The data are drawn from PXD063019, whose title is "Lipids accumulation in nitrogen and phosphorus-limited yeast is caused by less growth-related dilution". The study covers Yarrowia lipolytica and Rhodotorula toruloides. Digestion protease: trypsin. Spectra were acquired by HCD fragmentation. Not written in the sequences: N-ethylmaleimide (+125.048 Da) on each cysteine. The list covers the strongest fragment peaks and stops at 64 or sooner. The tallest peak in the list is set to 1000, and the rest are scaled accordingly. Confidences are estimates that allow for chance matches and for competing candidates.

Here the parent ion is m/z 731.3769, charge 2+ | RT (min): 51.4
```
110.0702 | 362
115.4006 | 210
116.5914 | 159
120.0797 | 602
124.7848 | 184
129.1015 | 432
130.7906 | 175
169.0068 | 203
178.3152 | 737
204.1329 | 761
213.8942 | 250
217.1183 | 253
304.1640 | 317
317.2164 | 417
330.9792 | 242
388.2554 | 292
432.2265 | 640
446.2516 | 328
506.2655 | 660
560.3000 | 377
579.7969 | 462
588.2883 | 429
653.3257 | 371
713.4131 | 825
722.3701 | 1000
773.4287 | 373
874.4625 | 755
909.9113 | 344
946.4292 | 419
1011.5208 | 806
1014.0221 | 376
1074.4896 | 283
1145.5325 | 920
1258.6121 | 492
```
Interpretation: GVFFHTDAAQAIGK (99%)
Modifications: none
Chemical formula: C67H100N18O19
Theoretical neutral mass: 1460.7412 Da
Error: -1.3 ppm
Backbone bonds with an ion: 9 of 13
Fragment assignments:
imm H: 110.0702
imm F: 120.0797
a(2): 129.1015
y(2): 204.1329
b(3): 304.1640
y(3): 317.2164
y(4): 388.2554
y(10)^2: 506.2655
y(11)^2: 579.7969
b(5): 588.2883
y(12)^2: 653.3257
parent-H2O^2: 722.3701
y(8): 773.4287
y(9): 874.4625
b(9): 946.4292
y(10): 1011.5208
b(10): 1074.4896
b(11): 1145.5325
b(12): 1258.6121